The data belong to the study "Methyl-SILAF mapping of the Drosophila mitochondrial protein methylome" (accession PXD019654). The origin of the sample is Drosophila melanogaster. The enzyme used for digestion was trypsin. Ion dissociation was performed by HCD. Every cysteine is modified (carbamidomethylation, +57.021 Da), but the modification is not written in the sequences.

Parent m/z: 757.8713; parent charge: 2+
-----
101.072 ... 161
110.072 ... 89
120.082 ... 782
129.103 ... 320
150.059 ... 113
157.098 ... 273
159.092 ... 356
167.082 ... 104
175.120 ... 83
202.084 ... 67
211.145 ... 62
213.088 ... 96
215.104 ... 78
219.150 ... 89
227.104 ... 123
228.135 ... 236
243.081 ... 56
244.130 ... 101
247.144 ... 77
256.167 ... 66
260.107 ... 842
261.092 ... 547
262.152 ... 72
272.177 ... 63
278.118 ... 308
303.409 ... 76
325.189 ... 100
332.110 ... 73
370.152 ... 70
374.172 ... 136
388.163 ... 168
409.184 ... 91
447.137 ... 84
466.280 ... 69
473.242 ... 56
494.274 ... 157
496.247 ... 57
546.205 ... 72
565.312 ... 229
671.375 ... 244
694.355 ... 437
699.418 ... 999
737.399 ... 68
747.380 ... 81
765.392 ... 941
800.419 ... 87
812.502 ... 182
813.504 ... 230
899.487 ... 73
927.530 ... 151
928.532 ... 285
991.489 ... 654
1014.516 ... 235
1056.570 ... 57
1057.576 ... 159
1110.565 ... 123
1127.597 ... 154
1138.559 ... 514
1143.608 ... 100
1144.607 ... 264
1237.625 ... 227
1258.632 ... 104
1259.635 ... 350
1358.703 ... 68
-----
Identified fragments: {"y1 +M": 150.06, "y2 +Q": 278.12, "b3 +TAA": 244.13, "b5 +IH": 494.27, "b6 +A": 565.31, "b7 +E": 694.36, "b8 +A": 765.39, "b10 +PE": 991.49, "b10++": 496.25, "b11 +F": 1138.56, "b12 +V": 1237.63, "y2-H2O": 260.11, "y2-NH3": 261.09, "b8-H2O": 747.38, "a5": 466.28, "a8": 737.40, "a11": 1110.57, "int AAI": 256.17, "int PEF": 374.17, "int HAEA": 409.18, "int PEFV": 473.24, "Q immonium": 101.07, "H immonium": 110.07, "F immonium": 120.08}
Peptide: TAAIHAEAPEFVQM, probability 0.99
Precursor error: +3.0 ppm
Explained intensity: 51%
Backbone bonds with an ion: 9 of 13
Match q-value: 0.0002
Organism: Drosophila melanogaster